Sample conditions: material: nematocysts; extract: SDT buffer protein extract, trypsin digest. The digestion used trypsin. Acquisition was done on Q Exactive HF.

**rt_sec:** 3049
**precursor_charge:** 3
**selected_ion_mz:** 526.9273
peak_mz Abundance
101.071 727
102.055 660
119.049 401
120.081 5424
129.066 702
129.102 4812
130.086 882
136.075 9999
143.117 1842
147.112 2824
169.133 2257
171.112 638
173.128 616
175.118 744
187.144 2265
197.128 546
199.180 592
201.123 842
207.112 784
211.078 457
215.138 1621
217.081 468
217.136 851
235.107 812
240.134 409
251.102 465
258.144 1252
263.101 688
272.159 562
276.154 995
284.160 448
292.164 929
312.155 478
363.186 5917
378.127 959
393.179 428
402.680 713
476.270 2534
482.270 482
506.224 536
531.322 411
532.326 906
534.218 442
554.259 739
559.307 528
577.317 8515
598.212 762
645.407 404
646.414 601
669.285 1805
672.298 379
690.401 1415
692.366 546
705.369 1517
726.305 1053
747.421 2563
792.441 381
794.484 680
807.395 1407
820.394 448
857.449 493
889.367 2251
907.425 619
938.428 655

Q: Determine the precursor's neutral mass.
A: 1577.760 Da [(m/z − 1.00728) × 3].

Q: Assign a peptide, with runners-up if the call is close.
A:
#1 YKFDDYGITLSEK (99%)

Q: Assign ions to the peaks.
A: 147.112 -> y1 +K; 276.154 -> y2 +E; 363.186 -> y3 +S; 476.270 -> y4 +L; 577.317 -> y5 +T; 690.401 -> y6 +I; 747.421 -> y7 +G; 292.164 -> b2 +YK; 554.259 -> b4 +FD; 669.285 -> b5 +D; 889.367 -> b7 +YG; 129.102 -> y1-H2O; 130.086 -> y1-NH3; 258.144 -> y2-H2O; 559.307 -> y5-H2O; 143.117 -> internal GI-CO; 171.112 -> internal GI; 173.128 -> internal LS-CO; 187.144 -> internal IT-CO; 197.128 -> internal IT-H2O; 201.123 -> internal LS; 215.138 -> internal IT; 217.081 -> internal SE; 235.107 -> internal FD-CO; 263.101 -> internal FD; 272.159 -> internal GIT; 378.127 -> internal FDD; 506.224 -> internal KFDD; 102.055 -> imm(E); 120.081 -> imm(F); 136.075 -> imm(Y)